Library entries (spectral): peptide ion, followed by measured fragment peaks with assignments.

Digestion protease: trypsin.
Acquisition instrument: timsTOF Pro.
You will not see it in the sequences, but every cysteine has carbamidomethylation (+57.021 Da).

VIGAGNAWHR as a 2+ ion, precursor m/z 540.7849
185.168	25	a2
224.109	23	?
240.139	20	?
245.095	21	?
252.147	34	?
257.132	20	?
257.160	21	?
265.152	28	?
270.181	54	b3
272.139	17	?
283.101	24	?
292.161	28	?
295.149	22	y2-NH3
296.159	31	?
301.155	29	?
312.181	142	y2
313.144	18	?
316.166	19	?
324.143	14	?
342.175	45	y5^2+
353.187	23	?
354.152	16	?
355.142	16	?
362.159	14	?
379.166	21	?
384.144	17	?
384.172	21	?
386.225	12	?
395.188	22	?
408.677	26	?
411.690	23	?
413.222	25	?
417.192	41	?
434.731	22	?
434.817	18	?
439.235	15	?
455.285	15	?
456.217	12	?
458.206	23	?
464.204	50	?
467.219	12	?
467.239	27	?
480.253	19	?
481.234	53	y3-NH3
482.207	24	?
484.249	18	?
484.770	16	?
496.236	23	?
496.250	26	?
498.261	100	y3
501.225	15	?
501.246	36	?
511.317	13	?
512.223	44	?
529.250	16	?
530.249	22	?
537.257	25	?
563.255	19	?
569.294	165	y4
579.269	20	?
584.251	21	?
624.305	15	?
625.277	21	?
637.293	20	?
638.259	22	?
649.288	59	?
649.305	16	?
666.309	65	y5-NH3
676.302	12	?
676.351	16	?
680.561	30	?
683.337	111	y5
683.439	13	?
694.297	39	?
706.306	14	?
712.298	13	?
713.315	13	?
721.344	14	?
722.350	23	?
723.336	95	y6-NH3
726.209	13	?
738.432	16	?
740.363	408	y6
751.346	24	?
804.401	14	?
811.379	48	?
811.405	159	y7
812.444	30	?
834.615	17	?
835.937	12	?
850.398	20	?
851.392	95	y8-NH3
868.415	999	y8
868.460	168	?
869.484	54	?
869.507	13	?
879.437	16	?
963.472	16	?
981.504	169	y9
981.529	18	?
How sure: 99%

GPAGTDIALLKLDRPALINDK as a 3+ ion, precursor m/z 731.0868
207.127	31	?
226.121	57	b3
230.124	30	?
244.126	53	y2-H2O
244.134	37	?
283.144	31	b4
303.170	48	?
321.163	38	?
342.131	29	?
376.187	104	y3
384.185	79	b5
422.204	38	?
429.224	38	?
441.214	30	?
441.234	39	?
463.186	56	?
463.199	54	?
473.738	33	?
489.262	32	y4
499.214	34	b6
531.334	31	?
543.333	38	?
558.265	44	?
563.817	30	?
584.312	31	?
587.310	30	?
593.292	51	?
601.358	32	?
613.007	47	?
626.293	39	?
656.386	75	?
659.291	33	?
660.907	29	?
663.877	31	?
700.420	30	?
702.400	29	b14-H2O^2+
702.884	32	b14-NH3^2+
706.416	36	?
707.843	34	?
710.346	34	?
711.908	41	?
712.409	232	?
719.426	35	?
724.845	44	?
726.367	28	?
727.031	32	?
749.023	28	?
751.546	28	?
754.960	116	y13^2+
756.383	39	?
763.900	51	?
770.446	43	y7
781.883	37	?
790.477	116	y14^2+
796.442	35	?
799.931	35	?
825.859	30	?
828.457	28	?
829.437	52	?
836.097	32	?
847.023	140	y15^2+
849.732	27	?
853.001	32	?
858.409	27	?
861.445	31	?
869.418	29	?
884.482	28	?
887.138	42	?
897.515	30	?
897.933	40	?
901.915	27	?
907.563	38	?
920.516	33	?
926.544	52	y8
946.023	38	?
946.539	42	y17-NH3^2+
948.974	27	?
958.069	33	?
974.538	39	?
983.540	28	?
983.592	47	?
990.444	76	?
1000.509	42	?
1010.585	35	y19-NH3^2+
1011.074	39	?
1019.091	98	y19^2+
1046.473	28	?
1509.920	155	?
1694.036	174	?
1791.057	77	y16-NH3
1808.063	196	y16
1909.130	82	y17
1948.129	89	y18-H2O
1966.136	227	y18
2039.179	129	?
2046.130	122	?
2155.191	71	?
2173.226	313	?
2191.240	999	p
2195.117	121	?
How sure: 99%